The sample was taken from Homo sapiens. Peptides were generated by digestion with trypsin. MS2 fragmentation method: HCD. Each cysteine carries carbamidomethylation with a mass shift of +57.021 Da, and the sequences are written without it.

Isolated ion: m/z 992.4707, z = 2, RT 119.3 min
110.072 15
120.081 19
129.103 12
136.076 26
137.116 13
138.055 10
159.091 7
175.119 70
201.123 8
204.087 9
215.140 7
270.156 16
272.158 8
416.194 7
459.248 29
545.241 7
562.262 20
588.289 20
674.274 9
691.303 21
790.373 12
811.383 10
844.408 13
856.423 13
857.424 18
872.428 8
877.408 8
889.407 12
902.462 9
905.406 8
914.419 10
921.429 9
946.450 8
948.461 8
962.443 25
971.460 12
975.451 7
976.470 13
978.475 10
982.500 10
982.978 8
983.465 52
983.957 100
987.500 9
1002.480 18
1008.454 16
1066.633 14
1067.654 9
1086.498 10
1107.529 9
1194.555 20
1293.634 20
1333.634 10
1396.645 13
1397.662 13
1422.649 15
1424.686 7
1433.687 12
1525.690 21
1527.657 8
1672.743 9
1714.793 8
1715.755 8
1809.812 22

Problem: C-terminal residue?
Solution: Arginine, R.

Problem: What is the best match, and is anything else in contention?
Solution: [+42.0106]-ARYEEVSVSGFEEFHR - 0.99

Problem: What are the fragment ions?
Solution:
- 110.072: imm H
- 120.081: imm F
- 136.076: imm Y
- 175.119: y1+
- 270.156: b2+
- 416.194: b3-NH3+
- 459.248: y3+
- 545.241: b4-NH3+
- 562.262: b4+
- 588.289: y4+
- 674.274: b5-NH3+
- 691.303: b5+
- 790.373: b6+
- 877.408: b7+
- 905.406: b15++
- 921.429: y7+
- 976.470: b8+
- 983.465: precursor-H2O++
- 983.957: precursor-NH3++
- 1008.454: y8+
- 1107.529: y9+
- 1194.555: y10+
- 1293.634: y11+
- 1396.645: b12+
- 1422.649: y12+
- 1525.690: b13+
- 1672.743: b14+
- 1714.793: y14+
- 1809.812: b15+

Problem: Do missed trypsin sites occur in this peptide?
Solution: 1, C-terminal to R2.

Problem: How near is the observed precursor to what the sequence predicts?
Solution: The expected m/z is 992.4634, making the error +7.4 ppm.